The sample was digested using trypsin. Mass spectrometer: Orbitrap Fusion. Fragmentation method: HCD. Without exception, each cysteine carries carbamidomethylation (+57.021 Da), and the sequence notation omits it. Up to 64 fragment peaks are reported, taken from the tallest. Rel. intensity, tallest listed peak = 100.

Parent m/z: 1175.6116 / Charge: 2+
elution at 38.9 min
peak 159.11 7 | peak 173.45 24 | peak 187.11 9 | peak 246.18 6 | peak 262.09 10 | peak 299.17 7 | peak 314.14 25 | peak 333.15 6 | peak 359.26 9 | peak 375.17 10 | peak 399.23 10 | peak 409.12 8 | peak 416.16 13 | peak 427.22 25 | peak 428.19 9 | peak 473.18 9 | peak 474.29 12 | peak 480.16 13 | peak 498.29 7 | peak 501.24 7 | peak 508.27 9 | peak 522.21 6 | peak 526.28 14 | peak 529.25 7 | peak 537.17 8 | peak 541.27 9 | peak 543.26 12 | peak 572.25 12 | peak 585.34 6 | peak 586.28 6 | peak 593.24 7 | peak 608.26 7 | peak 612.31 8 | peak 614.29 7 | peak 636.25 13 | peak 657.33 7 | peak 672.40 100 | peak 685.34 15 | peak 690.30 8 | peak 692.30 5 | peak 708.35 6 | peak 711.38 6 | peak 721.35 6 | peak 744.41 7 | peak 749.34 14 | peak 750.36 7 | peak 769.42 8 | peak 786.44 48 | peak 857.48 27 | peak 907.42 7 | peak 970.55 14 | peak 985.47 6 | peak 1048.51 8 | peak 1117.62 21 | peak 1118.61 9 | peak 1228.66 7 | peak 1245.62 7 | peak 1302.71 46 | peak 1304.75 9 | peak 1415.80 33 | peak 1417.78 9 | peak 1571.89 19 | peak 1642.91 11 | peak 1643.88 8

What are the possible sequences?
1) SVIGGM(ox)M(ox)AGVIGQFLANPTDLVK - almost certain

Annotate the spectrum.
159.11 [a2]; 187.11 [b2]; 246.18 [y2]; 262.09 [int(GGM(ox))]; 299.17 [int(IGQ)]; 314.14 [int(PTD)]; 359.26 [y3]; 375.17 [int(IGGM(ox))]; 427.22 [int(PTDL)]; 474.29 [y4]; 543.26 [b6-H2O]; 672.40 [y6]; 690.30 [b7-H2O]; 769.42 [y7-NH3]; 786.44 [y7]; 857.48 [y8]; 970.55 [y9]; 1048.51 [b11]; 1117.62 [y10]; 1228.66 [y11-NH3]; 1302.71 [y12]; 1415.80 [y13]; 1571.89 [y15]; 1642.91 [y16]